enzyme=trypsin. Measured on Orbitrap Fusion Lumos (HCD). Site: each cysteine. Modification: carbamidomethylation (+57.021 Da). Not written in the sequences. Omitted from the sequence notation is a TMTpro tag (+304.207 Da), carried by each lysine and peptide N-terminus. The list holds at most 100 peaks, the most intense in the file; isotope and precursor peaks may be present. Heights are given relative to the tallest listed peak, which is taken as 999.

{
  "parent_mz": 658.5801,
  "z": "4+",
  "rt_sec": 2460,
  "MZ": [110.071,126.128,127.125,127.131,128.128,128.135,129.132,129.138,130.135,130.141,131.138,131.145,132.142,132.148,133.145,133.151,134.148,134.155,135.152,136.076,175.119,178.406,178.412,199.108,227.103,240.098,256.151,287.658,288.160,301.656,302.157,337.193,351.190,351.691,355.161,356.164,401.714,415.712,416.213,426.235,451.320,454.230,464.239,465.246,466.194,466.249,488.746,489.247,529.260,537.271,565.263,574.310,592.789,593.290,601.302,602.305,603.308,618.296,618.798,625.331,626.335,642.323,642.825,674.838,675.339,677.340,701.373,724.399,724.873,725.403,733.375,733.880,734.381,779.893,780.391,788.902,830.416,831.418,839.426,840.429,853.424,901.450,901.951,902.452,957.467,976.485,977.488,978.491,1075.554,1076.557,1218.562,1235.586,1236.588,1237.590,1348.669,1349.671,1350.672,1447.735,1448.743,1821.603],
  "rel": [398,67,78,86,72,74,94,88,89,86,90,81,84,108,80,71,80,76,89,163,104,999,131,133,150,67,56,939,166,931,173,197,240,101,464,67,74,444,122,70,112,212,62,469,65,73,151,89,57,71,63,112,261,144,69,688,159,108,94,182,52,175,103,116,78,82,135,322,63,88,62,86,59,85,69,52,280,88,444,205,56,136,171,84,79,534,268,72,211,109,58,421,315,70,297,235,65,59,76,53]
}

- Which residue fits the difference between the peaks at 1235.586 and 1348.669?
  The spacing comes out at 113.083. That corresponds to leucine or isoleucine (L/I), residue mass 113.084.

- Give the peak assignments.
  y1 = 175.119 | y5 = 625.331 | y6 = 724.399 | y7 = 839.426 | y8 = 976.485 | y8^2 = 488.746 | y9 = 1075.554 | y10 = 1235.586 | y10^2 = 618.296 | y11 = 1348.669 | y11^2 = 674.838 | y12 = 1447.735 | y15^2 = 901.450 | y15^3 = 601.302 | y17^3 = 677.340 | b1 = 465.246 | b2 = 602.305 | b2^2 = 301.656 | b3 = 701.373 | b3^2 = 351.190 | b4 = 830.416 | b4^2 = 415.712 | b5^2 = 464.239 | b7^2 = 592.789 | b8^2 = 642.323 | y10-17 = 1218.562 | y13-17^2 = 779.893 | a2 = 574.310 | int EP-28 = 199.108 | int EP = 227.103 | int PEQ = 355.161 | int PEQV = 454.230 | imm(H) = 110.071 | imm(Y) = 136.076 | tag reporter = 126.128 | tag reporter = 127.125 | tag reporter = 127.131 | tag reporter = 128.128 | tag reporter = 128.135 | tag reporter = 129.132 | tag reporter = 129.138 | tag reporter = 130.135 | tag reporter = 130.141 | tag reporter = 131.138 | tag reporter = 131.145 | tag reporter = 132.142 | tag reporter = 132.148 | tag reporter = 133.145 | tag reporter = 133.151 | tag reporter = 134.148 | tag reporter = 134.155 | tag reporter = 135.152 | b2^2 13C = 302.157 | b3^2 13C = 351.691 | int PEQ 13C = 356.164 | b4^2 13C = 416.213 | b1 13C = 466.249 | y8^2 13C = 489.247 | b7^2 13C = 593.290 | b2 13C = 603.308 | y10^2 13C = 618.798 | y5 13C = 626.335 | b8^2 13C = 642.825 | y11^2 13C = 675.339 | y6 13C = 725.403 | y13-17^2 13C = 780.391 | b4 13C = 831.418 | y7 13C = 840.429 | y15^2 13C = 901.951 | y15^2 13C2 = 902.452 | y8 13C = 977.488 | y8 13C2 = 978.491 | y9 13C = 1076.557 | y10 13C = 1236.588 | y10 13C2 = 1237.590 | y11 13C = 1349.671 | y11 13C2 = 1350.672 | y12 13C = 1448.743

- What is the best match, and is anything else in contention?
  CHVEPEQVICVHDVSSIYR
Assignment confidence: 0.99
Other candidates: none